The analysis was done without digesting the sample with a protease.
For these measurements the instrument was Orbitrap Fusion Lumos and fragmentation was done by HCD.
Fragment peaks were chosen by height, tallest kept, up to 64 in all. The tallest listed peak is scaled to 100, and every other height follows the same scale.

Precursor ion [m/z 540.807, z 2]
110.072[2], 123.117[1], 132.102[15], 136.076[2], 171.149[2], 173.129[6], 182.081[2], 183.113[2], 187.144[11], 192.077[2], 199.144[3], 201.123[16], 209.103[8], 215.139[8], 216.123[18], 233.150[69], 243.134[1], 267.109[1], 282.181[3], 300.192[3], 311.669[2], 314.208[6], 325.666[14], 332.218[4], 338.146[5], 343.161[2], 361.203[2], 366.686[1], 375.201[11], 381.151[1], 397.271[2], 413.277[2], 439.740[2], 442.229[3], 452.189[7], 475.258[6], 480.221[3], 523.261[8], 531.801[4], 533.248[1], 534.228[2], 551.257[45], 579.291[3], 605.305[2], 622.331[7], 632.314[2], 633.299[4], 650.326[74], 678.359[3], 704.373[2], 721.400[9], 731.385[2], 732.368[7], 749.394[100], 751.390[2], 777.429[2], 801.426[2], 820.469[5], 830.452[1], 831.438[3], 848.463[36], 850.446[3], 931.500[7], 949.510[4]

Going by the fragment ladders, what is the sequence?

The precursor ion at m/z 540.807 carries charge 2+, so its neutral mass is 1079.599 Da.

Reading from the C-terminal end, the y series starts at water plus a proton (19.018):
y1 132.102: +113.084 = L/I
y2 233.150: +101.048 = T
y3 332.218: +99.068 = V
What remains between the final y ion and the whole peptide (MH+)? 748.39 = an open gap

b series, N-terminal residue first, counted from a proton (1.007):
b2 209.103: +208.096 = a gap (could be A + H, in either order)
b3 338.146: +129.043 = E
b4 452.189: +114.043 = N
b5 551.257: +99.068 = V
b6 650.326: +99.069 = V
b7 749.394: +99.068 = V
b8 848.463: +99.069 = V
b9 949.510: +101.047 = T
Difference between MH+ less water and the last b ion: 113.09 = L/I

These steps get as far as [208.096 Da]ENVVVVTL, leaving the gaps open. L is written for L/I.

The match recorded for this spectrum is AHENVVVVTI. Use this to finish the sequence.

208.096 Da is AH, whose residues add up to 208.096.
Total: 1079.598 Da calculated, 1079.599 Da from the precursor.

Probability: 99%
Labelled peaks:
b7: 749.394
b6: 650.326
y2: 233.150
b5: 551.257
b8: 848.463
int VT: 201.123
y1: 132.102
b6 2+: 325.666
b7 2+: 375.201
a7: 721.400
y2-H2O: 215.139
a5: 523.261
b2: 209.103
a6: 622.331
b9-H2O: 931.500
b4: 452.189
b7-NH3: 732.368
int VT-CO: 173.129
b9 2+: 475.258
y3-H2O: 314.208
b3: 338.146
a8: 820.469
b9: 949.510
precursor-H2O 2+: 531.801
b6-NH3: 633.299
y3: 332.218
int VVT: 300.192
b8-NH3: 831.438
int VV: 199.144
int HENV: 480.221
int ENVV: 442.229
int VVT-H2O: 282.181
b6-H2O: 632.314
int VV-CO: 171.149
int ENV: 343.161
b7-H2O: 731.385
y4-H2O: 413.277
imm(H): 110.072
b5-NH3: 534.228
int VT-H2O: 183.113
b8-H2O: 830.452
b7-NH3 2+: 366.686
b5-H2O: 533.248
int HEN: 381.151
int HE: 267.109